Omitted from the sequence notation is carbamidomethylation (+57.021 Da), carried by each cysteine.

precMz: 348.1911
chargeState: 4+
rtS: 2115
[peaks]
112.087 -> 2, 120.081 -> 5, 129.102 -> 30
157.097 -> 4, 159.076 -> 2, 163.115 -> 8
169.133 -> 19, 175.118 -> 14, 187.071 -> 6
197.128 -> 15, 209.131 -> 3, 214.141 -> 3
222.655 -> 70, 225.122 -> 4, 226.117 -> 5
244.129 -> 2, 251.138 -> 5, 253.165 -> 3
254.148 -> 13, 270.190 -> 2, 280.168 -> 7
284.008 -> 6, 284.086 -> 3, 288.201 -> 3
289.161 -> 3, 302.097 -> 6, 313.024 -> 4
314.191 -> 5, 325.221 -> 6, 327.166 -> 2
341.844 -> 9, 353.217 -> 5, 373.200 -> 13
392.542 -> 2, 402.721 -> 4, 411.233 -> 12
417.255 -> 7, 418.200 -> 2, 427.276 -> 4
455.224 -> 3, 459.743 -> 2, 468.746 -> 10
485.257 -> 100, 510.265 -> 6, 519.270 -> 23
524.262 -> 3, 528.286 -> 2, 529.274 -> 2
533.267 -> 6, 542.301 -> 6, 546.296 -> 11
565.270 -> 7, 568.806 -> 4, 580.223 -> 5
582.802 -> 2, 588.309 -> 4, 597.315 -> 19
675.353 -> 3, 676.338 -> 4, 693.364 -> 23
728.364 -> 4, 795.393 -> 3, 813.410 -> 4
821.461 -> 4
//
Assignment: PVGVTDKFENRK, 0.99
PTMs: none
Formula: C61H100N18O19
Calculated mass: 1388.7412 Da
Error: -4.2 ppm
Explained intensity: 41%
Bonds covered: 8 of 11
Protein match: Interleukin-37 (IL37, Q9NZH6)
Protein positions: 186-197
Organism: Homo sapiens
Measured neutral mass: 1388.735 Da
Stretches of unproven order: P1-V2, N10-K12
Fragment assignments:
mz,ion
129.102,y1-H2O
693.364,y5
519.270,y8^2
169.133,a2
597.315,y10^2
197.128,b2
254.148,b3
411.233,y6^2
546.296,y4
468.746,y7^2
417.255,y3
325.221,a4
510.265,y8-H2O^2
353.217,b4
120.081,immonium F
588.309,y10-H2O^2
676.338,y5-NH3
568.806,y9^2
821.461,y6
402.721,y6-NH3^2
209.131,y3^2
675.353,y5-H2O
112.087,immonium R-NH3
529.274,y4-NH3
528.286,y4-H2O
459.743,y7-H2O^2

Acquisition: Source species: Homo sapiens. Fragmentation | HCD.